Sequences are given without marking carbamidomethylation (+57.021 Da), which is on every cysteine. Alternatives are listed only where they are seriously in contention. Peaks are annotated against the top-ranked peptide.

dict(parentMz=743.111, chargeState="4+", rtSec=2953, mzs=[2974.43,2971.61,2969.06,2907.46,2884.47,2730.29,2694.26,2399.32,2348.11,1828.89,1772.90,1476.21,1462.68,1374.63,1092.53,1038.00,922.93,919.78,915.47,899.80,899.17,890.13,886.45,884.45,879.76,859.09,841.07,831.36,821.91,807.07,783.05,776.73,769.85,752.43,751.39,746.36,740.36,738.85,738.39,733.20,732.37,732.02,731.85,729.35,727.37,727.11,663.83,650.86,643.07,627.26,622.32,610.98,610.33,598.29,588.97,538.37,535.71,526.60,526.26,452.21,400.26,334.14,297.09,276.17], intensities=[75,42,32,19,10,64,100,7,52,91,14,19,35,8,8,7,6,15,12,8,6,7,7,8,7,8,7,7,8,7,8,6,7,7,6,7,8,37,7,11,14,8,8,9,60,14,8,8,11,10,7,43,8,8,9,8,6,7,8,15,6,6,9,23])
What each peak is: 276.17 [y2], 452.21 [b4], 526.26 [y9-NH3^2], 622.32 [b6], 731.85 [y12^2], 738.85 [parent-NH3^4], 740.36 [b20^3], 751.39 [y6], 886.45 [y15^2], 1092.53 [y19-NH3^2], 1462.68 [y12], 1828.89 [y16], 2348.11 [y20], 2694.26 [b24], 2730.29 [y24]
Candidate: [Gln->pyro-Glu]-QKPDGIFQEDGPVIHQEM[Oxidation]IGGFRDTR
Est. probability: 90%
Alternative assignments: none
Chemical formula: C129H197N37O42S
Explained intensity: 42%
Cleavages seen: 8 of 25
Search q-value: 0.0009

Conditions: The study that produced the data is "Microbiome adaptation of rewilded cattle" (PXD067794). The sample analysed here came from Bos taurus. Recorded for this sample: material: feces; setting: rewilded free-ranging herd, forest and coastal foraging; extract: microbial cell protein, in-gel tryptic digest. Cleavage enzyme: trypsin. Instrument = timsTOF Pro.